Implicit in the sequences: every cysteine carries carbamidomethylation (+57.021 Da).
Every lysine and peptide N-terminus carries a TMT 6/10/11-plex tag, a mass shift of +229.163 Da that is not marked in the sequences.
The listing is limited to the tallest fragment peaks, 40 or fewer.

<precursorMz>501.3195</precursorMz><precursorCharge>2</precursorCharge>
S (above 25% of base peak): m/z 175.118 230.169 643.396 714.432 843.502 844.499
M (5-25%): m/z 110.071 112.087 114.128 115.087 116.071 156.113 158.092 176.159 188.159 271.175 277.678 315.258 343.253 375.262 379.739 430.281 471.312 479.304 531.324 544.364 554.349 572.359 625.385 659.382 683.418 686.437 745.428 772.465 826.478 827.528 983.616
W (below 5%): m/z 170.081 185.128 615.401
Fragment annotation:
- 175.118: y1
- 430.281: y4
- 531.324: y5
- 659.382: y6
- 343.253: b1
- 471.312: b2
- 572.359: b3
- 643.396: b4
- 714.432: b5
- 158.092: y1-NH3
- 271.175: y2-NH3
- 554.349: b3-H2O
- 625.385: b4-H2O
- 315.258: a1
- 544.364: a3
- 615.401: a4
- 686.437: a5
- 185.128: AL internal
- 112.087: R-NH3 immonium
- 230.169: tag ion
First choice: LQTAALR [0.99]
Precursor mass error: +1.2 ppm | Bonds covered: 6 of 6 | Neutral mass: 1000.624 Da

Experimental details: The sample derives from Nematostella vectensis. Sample conditions: material: decellularized mesoglea (extracellular matrix). The digest was prepared with trypsin. MS/MS acquired on Q Exactive.